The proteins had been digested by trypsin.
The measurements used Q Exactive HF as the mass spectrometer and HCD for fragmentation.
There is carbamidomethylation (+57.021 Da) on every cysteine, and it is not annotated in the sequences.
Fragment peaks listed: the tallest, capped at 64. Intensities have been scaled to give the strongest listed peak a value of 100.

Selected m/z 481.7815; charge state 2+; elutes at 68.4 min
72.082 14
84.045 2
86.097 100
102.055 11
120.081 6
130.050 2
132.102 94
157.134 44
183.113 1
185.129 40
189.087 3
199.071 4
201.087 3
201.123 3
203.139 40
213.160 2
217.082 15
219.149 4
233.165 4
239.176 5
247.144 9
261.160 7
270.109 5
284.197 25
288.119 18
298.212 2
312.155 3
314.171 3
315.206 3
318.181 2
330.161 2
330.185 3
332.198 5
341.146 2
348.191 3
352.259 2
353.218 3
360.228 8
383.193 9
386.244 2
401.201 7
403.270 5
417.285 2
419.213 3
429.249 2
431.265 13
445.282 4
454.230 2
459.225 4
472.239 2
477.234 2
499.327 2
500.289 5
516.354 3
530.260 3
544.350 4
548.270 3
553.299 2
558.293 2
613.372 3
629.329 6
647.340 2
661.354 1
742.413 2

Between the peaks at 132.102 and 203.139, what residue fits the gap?
The step is 71.037; alanine (A) has residue mass 71.037 and matches it.

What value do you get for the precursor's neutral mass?
(m/z − 1.00728) × 2 = 961.548 Da.

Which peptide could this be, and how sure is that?
ALVFLSEAL
P(correct): 99%

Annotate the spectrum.
86.097 imm(L/I) | 132.102 y1 | 157.134 a2 | 185.129 b2 | 203.139 y2 | 284.197 b3 | 288.119 internal SEA | 217.082 internal SE | 72.082 imm(V) | 431.265 b4 | 102.055 imm(E) | 247.144 internal VF | 360.228 internal LVF | 401.201 y4-H2O | 261.160 internal FL | 120.081 imm(F) | 403.270 a4 | 270.109 internal SEA-H2O | 544.350 b5 | 233.165 internal FL-CO | 219.149 internal VF-CO | 199.071 internal SE-H2O | 516.354 a5 | 189.087 internal SE-CO | 348.191 internal FLS | 613.372 b6-H2O | 201.123 internal LS | 201.087 internal EA | 314.171 y3-H2O | 419.213 y4 | 84.045 imm(E-H2O) | 213.160 internal LV | 477.234 internal FLSE | 742.413 b7-H2O | 183.113 internal LS-H2O | 661.354 y6-H2O

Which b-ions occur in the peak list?
b2, b3, b4 and b5.